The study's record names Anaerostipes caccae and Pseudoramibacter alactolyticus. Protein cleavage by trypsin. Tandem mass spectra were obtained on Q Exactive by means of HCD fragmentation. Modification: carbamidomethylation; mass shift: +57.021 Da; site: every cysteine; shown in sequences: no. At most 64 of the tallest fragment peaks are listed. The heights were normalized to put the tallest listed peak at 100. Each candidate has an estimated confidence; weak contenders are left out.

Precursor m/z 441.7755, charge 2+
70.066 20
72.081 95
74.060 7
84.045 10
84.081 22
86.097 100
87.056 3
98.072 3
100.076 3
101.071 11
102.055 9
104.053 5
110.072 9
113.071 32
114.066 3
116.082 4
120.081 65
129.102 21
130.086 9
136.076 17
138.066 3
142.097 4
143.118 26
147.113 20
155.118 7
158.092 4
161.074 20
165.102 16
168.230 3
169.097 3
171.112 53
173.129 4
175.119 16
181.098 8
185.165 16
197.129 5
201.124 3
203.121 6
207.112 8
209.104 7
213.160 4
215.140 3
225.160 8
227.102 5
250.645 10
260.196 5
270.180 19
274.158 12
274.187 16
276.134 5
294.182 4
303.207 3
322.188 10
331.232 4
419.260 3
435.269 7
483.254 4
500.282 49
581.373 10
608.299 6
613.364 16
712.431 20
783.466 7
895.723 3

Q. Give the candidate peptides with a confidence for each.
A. VAVIPEVR 0.99

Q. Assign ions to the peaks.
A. 70.07: immonium P | 72.08: immonium V | 84.05: immonium E-H2O | 86.10: immonium L/I | 102.06: immonium E | 143.12: a2 | 158.09: y1-NH3 | 171.11: b2 | 175.12: y1 | 185.17: VI-CO internal | 213.16: VI internal | 227.10: PE internal | 250.65: y4^2 | 270.18: b3 | 274.19: y2 | 483.25: y4-NH3 | 500.28: y4 | 613.36: y5 | 712.43: y6 | 783.47: y7